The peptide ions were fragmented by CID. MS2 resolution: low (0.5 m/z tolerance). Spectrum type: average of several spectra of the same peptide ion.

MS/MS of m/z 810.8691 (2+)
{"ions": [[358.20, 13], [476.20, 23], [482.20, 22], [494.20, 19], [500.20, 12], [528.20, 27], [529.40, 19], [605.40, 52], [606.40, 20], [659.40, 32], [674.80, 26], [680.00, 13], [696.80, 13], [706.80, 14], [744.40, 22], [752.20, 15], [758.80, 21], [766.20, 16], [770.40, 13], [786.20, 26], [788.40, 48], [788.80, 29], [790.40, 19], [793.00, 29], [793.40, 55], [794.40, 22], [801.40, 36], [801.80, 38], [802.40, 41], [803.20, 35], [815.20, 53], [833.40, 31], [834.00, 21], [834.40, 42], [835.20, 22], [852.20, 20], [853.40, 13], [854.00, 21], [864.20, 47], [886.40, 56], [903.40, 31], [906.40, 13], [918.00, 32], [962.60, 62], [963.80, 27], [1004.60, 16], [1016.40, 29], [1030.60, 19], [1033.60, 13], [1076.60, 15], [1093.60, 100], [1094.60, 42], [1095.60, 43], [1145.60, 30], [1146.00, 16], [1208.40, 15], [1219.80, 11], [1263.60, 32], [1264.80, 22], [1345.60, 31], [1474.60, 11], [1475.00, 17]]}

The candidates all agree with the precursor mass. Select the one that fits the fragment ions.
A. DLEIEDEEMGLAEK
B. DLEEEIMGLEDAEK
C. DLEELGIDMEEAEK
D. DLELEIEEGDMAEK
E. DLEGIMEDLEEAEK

The answer is E, DLEGIMEDLEEAEK. The b and y ion matches total 6 for A, 6 for B, 10 for C, 5 for D and 17 for E.

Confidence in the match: confident
Ions assigned:
476.20: y(4)+
605.40: y(5)+
833.40: y(7)+
962.60: y(8)+
1093.60: y(9)+
1263.60: y(11)+
696.80: y(12)++
358.20: b(3)+
528.20: b(5)+
659.40: b(6)+
788.40: b(7)+
903.40: b(8)+
1016.40: b(9)+
1145.60: b(10)+
1345.60: b(12)+
1474.60: b(13)+
1076.60: y(9)-NH3+
770.40: b(7)-H2O+
500.20: a(5)+
801.80: precursor-H2O++
606.40: y(5)+ M+1
1094.60: y(9)+ M+1